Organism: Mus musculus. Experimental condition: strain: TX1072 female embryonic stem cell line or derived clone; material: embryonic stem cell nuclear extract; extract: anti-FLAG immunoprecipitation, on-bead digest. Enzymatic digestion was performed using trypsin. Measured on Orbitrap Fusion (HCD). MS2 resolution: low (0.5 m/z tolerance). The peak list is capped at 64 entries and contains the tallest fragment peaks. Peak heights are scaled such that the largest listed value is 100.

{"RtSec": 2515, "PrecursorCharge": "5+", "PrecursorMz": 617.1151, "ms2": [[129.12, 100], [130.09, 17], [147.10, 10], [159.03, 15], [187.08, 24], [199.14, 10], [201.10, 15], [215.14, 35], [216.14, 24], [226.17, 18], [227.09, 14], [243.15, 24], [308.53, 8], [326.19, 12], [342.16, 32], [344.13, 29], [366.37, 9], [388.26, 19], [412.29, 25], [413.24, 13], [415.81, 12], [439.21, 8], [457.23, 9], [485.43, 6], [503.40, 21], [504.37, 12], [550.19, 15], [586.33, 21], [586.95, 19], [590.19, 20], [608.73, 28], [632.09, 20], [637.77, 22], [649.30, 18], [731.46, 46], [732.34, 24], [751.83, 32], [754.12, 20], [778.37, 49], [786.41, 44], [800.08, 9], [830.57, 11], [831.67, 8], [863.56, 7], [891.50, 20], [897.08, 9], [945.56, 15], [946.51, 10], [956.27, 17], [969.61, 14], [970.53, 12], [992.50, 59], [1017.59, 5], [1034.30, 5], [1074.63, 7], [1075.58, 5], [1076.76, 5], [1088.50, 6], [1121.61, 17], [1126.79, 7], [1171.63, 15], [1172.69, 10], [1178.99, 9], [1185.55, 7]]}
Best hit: TSAQLDKSPGLSQATVVTAAGDACPPQGVSPK
Assignment confidence: good
PTMs: none; Mass error: -1.9 ppm; Share of listed intensity explained: 21%; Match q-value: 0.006; Protein: TBC1 domain family member 10A (Tbc1d10a, P58802); Protein positions: 438-469; Organism: Mus musculus; Observed mass: 3080.539 Da
Fragment assignments: 129.12: y1-H2O, 992.50: y21 2+ or b21 2+, 412.29: y4-H2O, 388.26: b4, 649.30: y14 2+, 226.17: y2-H2O, 147.10: y1